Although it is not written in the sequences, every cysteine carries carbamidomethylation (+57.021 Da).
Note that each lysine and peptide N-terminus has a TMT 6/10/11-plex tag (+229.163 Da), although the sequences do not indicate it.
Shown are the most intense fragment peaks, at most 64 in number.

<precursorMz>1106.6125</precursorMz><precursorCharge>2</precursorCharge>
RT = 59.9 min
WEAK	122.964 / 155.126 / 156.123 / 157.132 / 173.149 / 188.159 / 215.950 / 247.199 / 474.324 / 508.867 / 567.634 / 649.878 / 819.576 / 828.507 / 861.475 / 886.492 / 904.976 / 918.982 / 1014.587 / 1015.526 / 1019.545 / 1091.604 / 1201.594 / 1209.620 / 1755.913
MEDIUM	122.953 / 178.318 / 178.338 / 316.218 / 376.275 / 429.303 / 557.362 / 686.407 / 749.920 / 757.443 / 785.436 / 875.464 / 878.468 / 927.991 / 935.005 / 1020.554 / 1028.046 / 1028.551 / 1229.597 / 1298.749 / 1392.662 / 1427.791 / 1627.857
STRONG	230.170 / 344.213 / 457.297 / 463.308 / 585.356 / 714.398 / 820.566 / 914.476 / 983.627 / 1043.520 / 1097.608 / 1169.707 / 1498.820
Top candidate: NLQEAEEWYKSK
P(correct): 99%
Alternatives: n/a
Elemental formula: C92[13C]12H161N20[15N]3O29; Explained intensity: 77%; Bonds covered: 11 of 11; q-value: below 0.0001
Fragment matches: whole tag at 230.170 | b1 at 344.213 | b4 at 714.398 | b3 at 585.356 | precursor-H2O 2+ at 1097.608 | b7 at 1043.520 | y5 at 1169.707 | b2 at 457.297 | y4 at 983.627 | y3 at 820.566 | b6 at 914.476 | y2 at 463.308 | y8 at 1498.820 | b5 at 785.436 | b10 2+ at 875.464 | b8 at 1229.597 | y1 at 376.275 | a2 at 429.303 | y6 at 1298.749 | y7 at 1427.791 | b9 at 1392.662 | y9 at 1627.857 | y11 2+ at 935.005 | a3 at 557.362 | y8 2+ at 749.920 | a4 at 686.407 | y10 2+ at 878.468 | a1 at 316.218 | a5 at 757.443 | a7 at 1015.526 | y6 2+ at 649.878 | b11 2+ at 918.982

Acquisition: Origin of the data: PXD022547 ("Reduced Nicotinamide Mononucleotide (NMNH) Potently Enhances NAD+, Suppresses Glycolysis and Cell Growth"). Material from Homo sapiens was analysed. Sample details: material: cultured cells. Proteolytic enzyme: trypsin. Spectra were acquired by HCD fragmentation; the instrument was Orbitrap Fusion Lumos.